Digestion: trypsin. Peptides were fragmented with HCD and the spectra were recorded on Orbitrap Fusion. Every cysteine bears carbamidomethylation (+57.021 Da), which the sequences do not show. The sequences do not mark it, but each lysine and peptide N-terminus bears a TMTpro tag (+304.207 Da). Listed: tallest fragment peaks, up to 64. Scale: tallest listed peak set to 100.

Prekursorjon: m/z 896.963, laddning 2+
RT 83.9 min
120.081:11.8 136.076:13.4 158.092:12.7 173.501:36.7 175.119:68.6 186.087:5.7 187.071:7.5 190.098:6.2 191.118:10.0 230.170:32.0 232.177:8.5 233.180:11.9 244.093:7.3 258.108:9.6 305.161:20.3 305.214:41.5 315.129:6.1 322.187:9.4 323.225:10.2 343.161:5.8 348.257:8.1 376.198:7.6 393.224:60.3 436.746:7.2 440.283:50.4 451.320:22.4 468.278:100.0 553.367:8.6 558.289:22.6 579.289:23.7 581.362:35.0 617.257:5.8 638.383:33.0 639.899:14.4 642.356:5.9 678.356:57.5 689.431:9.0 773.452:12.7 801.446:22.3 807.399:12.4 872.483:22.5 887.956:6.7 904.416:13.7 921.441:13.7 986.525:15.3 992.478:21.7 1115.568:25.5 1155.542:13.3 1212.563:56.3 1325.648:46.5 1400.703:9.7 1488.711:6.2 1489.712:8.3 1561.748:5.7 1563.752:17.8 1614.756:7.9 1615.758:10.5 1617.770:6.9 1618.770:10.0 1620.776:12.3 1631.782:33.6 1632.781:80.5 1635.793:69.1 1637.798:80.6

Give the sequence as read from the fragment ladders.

The 2+ precursor ion, m/z 896.963, has neutral mass 1791.911 Da.

Reading from the C-terminal end, the y series starts at water plus a proton (19.018):
y1 175.119: +156.101 = R
y2 322.187: +147.068 = F
y3 393.224: +71.037 = A
y ion 579.289: +186.065 = a gap, perhaps W, or A + D, or E + G
y ion 678.356: +99.067 = V
y ion 807.399: +129.043 = E
y ion 921.441: +114.042 = N
y ion 992.478: +71.037 = A
y ion 1155.542: +163.064 = Y
y ion 1212.563: +57.021 = G
y ion 1325.648: +113.085 = L/I
The last y ion falls 467.27 short of MH+, which corresponds to Y with the terminal +304.21

Beginning at a proton (1.007), read the b ions from the N-terminus:
b1 468.278: +467.271 = Y with the terminal +304.21
b2 581.362: +113.084 = L/I
b3 638.383: +57.021 = G
b4 801.446: +163.063 = Y
b5 872.483: +71.037 = A
b6 986.525: +114.042 = N
b7 1115.568: +129.043 = E
b ion 1400.703: +285.135 = a gap, perhaps E + R, or V + W
Last b ion to MH+ minus water: 374.21 = unidentified residues

Putting the steps together: YLGYANEV{186.065}AFR. This is not a full sequence. Leu and Ile weigh the same, so both are written L.

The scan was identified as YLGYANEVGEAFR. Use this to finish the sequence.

186.065 = GE (calculated 186.064)
Calculated mass 1791.912 Da; observed 1791.911 Da.

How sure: 99%
Labelled peaks:
120.081 → imm(F)
136.076 → imm(Y)
158.092 → y1-NH3
175.119 → y1
186.087 → internal AN
187.071 → internal GE
244.093 → internal NE
258.108 → internal GEA
305.161 → y2-NH3
305.214 → cleaved tag
315.129 → internal ANE
322.187 → y2
343.161 → internal NEV
376.198 → y3-NH3
393.224 → y3
440.283 → a1
468.278 → b1
553.367 → a2
579.289 → y5
581.362 → b2
638.383 → b3
678.356 → y6
773.452 → a4
801.446 → b4
807.399 → y7
872.483 → b5
887.956 → p-H2O^2
904.416 → y8-NH3
921.441 → y8
986.525 → b6
992.478 → y9
1115.568 → b7
1155.542 → y10
1212.563 → y11
1325.648 → y12
1400.703 → b10